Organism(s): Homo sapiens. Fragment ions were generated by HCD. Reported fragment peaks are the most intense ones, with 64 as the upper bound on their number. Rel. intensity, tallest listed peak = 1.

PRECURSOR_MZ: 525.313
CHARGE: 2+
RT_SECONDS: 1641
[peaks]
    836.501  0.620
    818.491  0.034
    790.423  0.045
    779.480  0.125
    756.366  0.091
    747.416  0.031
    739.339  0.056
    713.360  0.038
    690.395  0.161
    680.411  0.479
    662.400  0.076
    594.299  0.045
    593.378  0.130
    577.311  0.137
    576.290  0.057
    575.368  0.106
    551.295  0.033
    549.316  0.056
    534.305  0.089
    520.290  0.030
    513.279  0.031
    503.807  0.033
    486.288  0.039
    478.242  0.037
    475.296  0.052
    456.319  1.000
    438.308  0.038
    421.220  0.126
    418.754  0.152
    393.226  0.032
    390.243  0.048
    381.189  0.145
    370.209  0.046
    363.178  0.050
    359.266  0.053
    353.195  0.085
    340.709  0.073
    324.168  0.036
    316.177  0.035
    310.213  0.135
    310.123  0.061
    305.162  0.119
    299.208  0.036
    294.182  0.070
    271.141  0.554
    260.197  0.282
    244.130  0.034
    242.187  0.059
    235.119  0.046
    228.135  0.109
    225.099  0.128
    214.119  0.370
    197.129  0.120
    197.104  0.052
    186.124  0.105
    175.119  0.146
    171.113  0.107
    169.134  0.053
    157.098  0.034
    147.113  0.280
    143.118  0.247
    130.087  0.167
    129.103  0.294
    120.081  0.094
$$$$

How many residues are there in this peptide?
It has 10 residues.

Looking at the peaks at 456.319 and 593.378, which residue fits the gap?
The spacing of 137.059 matches histidine (H), whose residue mass is 137.059.

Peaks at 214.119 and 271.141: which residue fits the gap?
A residue mass of 57.021, that of glycine (G), matches the observed gap of 57.022.

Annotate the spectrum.
147.113 (y1 +K), 260.197 (y2 +L), 359.266 (y3 +V), 456.319 (y4 +P), 593.378 (y5 +H), 680.411 (y6 +S), 340.709 (y6²⁺), 779.480 (y7 +V), 390.243 (y7²⁺), 836.501 (y8 +G), 418.754 (y8²⁺), 475.296 (y9²⁺ +L), 214.119 (b2 +(+43.01)-GL), 271.141 (b3 +G), 370.209 (b4 +V), 594.299 (b6 +SH), 790.423 (b8 +PV), 129.103 (y1-H2O), 130.087 (y1-NH3), 242.187 (y2-H2O), 438.308 (y4-H2O), 662.400 (y6-H2O), 818.491 (y8-H2O), 576.290 (b6-H2O), 186.124 (a2), 143.118 (LG-CO internal), 157.098 (GV internal), 169.134 (PV-CO internal), 171.113 (LG internal), 197.104 (SH-CO internal), 197.129 (PV internal), 225.099 (SH internal), 235.119 (HP internal), 244.130 (GVS internal), 310.213 (PVL internal), 324.168 (VSH internal), 381.189 (GVSH internal), 421.220 (VSHP internal)

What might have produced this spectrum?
{"(+43.01)-GLGVSHPVLK": "90%"}

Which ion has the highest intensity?
m/z 456.319 corresponds to y4, i.e. the last 4 residues (PVLK), charge 1+.

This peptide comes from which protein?
Cytochrome b-c1 complex subunit 2, mitochondrial (UQCRC2, P22695), residues 222 to 231.